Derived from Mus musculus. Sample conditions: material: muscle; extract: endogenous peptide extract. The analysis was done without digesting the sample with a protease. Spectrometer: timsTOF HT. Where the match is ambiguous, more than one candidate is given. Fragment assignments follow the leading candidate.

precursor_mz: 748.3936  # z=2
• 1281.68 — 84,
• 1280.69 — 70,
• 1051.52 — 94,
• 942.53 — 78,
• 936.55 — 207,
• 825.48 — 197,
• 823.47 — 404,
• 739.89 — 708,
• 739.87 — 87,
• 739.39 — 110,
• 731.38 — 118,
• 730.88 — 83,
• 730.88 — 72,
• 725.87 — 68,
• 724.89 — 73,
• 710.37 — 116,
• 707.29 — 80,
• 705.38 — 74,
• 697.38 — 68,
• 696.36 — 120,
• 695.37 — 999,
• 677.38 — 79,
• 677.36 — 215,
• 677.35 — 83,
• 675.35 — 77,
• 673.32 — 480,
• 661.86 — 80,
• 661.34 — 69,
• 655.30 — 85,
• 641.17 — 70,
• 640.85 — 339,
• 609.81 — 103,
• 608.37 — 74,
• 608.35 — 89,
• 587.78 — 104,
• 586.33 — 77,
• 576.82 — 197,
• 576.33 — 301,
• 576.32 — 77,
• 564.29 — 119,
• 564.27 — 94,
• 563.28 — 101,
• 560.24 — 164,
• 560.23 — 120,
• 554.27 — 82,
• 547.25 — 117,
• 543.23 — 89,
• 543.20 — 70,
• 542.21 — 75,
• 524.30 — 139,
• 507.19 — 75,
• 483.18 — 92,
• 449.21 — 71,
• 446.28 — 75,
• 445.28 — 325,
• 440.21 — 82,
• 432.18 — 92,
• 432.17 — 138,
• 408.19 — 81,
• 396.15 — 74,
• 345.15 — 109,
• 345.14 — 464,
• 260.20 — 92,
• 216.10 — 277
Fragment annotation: 216.10 b2 | 260.20 y2 | 345.14 b3 | 432.17 b4 | 445.28 y4 | 524.30 y9-NH3 2+ | 542.21 b5-H2O | 543.20 b5-NH3 | 560.23 b5 | 576.32 y10 2+ | 608.35 y5 | 640.85 y11 2+ | 655.30 b6-H2O | 673.32 b6 | 675.35 b12 2+ | 677.36 y6-H2O | 695.37 y6 | 696.36 y12-NH3 2+ | 739.39 prec-H2O 2+ | 739.89 prec-NH3 2+ | 823.47 y7 | 936.55 y8 | 1051.52 b9 | 1280.69 y11
Putative IDs:
* SQESQIKSYGQLK (confident, 99%)
Elemental formula: C64H106N18O23; Theoretical neutral mass: 1494.7678 Da; Bond coverage: 10 of 12; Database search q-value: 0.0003; Measured neutral mass: 1494.773 Da; Order not fixed by the main ion series: S1-Q2, G10-Q11